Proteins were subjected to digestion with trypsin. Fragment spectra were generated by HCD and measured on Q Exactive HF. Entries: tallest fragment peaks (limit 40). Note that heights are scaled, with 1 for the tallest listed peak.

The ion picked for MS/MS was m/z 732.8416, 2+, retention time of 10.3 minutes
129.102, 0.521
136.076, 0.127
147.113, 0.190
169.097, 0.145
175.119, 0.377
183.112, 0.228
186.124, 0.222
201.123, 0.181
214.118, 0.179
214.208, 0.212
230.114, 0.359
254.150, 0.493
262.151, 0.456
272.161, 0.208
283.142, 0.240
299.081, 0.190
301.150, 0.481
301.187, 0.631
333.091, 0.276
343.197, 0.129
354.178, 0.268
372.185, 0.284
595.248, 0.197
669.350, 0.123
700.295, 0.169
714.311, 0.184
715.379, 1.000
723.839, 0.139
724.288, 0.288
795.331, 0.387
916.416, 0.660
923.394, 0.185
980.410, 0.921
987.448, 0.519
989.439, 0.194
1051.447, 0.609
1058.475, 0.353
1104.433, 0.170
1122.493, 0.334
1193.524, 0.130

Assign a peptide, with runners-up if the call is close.
1. ISAAAAGQAEAM[+15.9949]DSR (0.99)

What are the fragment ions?
175.119	y1+
262.151	y2+
595.248	y5+
724.288	y6+
795.331	y7+
923.394	y8+
980.410	y9+
1051.447	y10+
1122.493	y11+
1193.524	y12+
201.123	b2+
272.161	b3+
343.197	b4+
916.416	y9-CH4SO+
987.448	y10-CH4SO+
183.112	b2-H2O+
254.150	b3-H2O+
723.839	prec-H2O++
214.118	AAA internal
230.114	SAA internal
301.150	SAAA internal

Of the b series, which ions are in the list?
b2, b3 and b4.

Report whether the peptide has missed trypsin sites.
No site was missed.

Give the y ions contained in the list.
y1, y2, y5, y6, y7, y8, y9, y10, y11 and y12.